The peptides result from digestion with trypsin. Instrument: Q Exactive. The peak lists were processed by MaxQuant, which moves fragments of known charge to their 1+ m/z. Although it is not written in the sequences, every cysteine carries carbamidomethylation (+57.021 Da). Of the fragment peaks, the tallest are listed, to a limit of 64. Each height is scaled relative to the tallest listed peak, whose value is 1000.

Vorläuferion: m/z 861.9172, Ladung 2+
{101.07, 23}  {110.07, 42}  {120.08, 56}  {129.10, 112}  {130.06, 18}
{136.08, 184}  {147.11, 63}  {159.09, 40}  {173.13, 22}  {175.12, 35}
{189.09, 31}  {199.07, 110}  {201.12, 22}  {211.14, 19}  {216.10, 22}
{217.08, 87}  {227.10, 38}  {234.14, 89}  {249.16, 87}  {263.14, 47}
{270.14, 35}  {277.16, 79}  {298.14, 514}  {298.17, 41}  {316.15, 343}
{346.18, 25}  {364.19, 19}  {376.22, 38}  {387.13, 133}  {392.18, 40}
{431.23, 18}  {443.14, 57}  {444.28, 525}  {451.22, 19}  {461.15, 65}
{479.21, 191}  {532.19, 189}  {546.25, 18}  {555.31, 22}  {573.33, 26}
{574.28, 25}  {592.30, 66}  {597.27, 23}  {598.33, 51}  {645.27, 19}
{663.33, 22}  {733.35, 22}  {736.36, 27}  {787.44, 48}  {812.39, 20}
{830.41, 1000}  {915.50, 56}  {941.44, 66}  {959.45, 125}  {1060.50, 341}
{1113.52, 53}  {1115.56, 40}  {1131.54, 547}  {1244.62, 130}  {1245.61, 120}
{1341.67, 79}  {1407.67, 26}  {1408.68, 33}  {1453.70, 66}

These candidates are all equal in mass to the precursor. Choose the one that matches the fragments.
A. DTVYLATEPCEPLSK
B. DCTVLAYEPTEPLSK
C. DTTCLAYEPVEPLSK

(A)

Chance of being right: 99%
Fragment matches: 129.10 y1-H2O, 136.08 imm Y, 147.11 y1, 173.13 internal-TV-CO, 189.09 a2, 199.07 b2-H2O, 201.12 internal-TV, 211.14 internal-PL, 217.08 b2, 227.10 internal-EP, 234.14 y2, 249.16 internal-YL-CO, 263.14 internal-VY, 277.16 internal-YL, 298.14 b3-H2O, 298.17 internal-PLS, 316.15 b3, 346.18 internal-TVY-H2O, 364.19 internal-TVY, 376.22 internal-VYL, 387.13 internal-EPC, 444.28 y4, 451.22 a4, 479.21 b4, 555.31 y5-H2O, 573.33 y5, 574.28 b5-H2O, 592.30 b5, 663.33 b6, 733.35 y6, 812.39 y7-H2O, 830.41 y7, 941.44 y8-H2O, 959.45 y8, 1060.50 y9, 1113.52 y10-H2O, 1131.54 y10, 1244.62 y11